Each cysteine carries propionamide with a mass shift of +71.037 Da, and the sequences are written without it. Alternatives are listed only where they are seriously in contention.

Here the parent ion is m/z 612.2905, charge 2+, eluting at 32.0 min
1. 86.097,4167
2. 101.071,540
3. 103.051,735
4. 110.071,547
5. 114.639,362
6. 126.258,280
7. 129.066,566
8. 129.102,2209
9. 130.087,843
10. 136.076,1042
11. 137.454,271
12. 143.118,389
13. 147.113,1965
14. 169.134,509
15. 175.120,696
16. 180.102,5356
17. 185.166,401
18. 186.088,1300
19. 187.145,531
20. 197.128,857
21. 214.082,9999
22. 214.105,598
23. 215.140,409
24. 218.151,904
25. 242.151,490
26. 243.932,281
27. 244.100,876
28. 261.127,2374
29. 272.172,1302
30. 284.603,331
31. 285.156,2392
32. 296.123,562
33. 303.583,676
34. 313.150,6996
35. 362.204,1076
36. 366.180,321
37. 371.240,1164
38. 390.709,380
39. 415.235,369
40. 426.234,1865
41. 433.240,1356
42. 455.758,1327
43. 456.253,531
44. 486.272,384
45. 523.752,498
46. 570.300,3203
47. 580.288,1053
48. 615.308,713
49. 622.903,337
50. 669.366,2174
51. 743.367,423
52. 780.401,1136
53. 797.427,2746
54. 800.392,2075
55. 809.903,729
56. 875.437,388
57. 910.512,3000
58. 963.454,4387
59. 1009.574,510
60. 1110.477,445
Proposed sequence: LM(ox)YGQEDVPR 99%
Mods: oxidation on M2
Monoisotopic mass: 1222.5652 Da
Error: +1.0 ppm
Source protein: Large ribosomal subunit protein mL45 (MRPL45, Q3T142)
Position in protein: 231-240
Neutral mass: 1222.566 Da
Stretches of unproven order: none
Fragment ions: immonium L/I = 86.097, immonium Q = 101.071, immonium Y = 136.076, y1 = 175.120, b2-CH4SO = 197.128, b2 = 261.127, y2 = 272.172, y3 = 371.240, y4 = 486.272, prec-CH4SO++ = 580.288, y5 = 615.308, y6 = 743.367, y7 = 800.392, y8 = 963.454, y9 = 1110.477

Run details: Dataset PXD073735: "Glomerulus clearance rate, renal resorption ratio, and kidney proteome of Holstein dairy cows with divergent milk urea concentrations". Species of origin: Bos taurus. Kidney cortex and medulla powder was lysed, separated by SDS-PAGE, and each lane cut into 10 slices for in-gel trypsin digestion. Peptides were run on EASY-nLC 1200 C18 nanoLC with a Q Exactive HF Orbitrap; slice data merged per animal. The sample: strain: German Holstein; material: kidney cortex and medulla; medium: total mixed ration, 15% crude protein. Proteins were subjected to digestion with trypsin. Acquired on Q Exactive HF.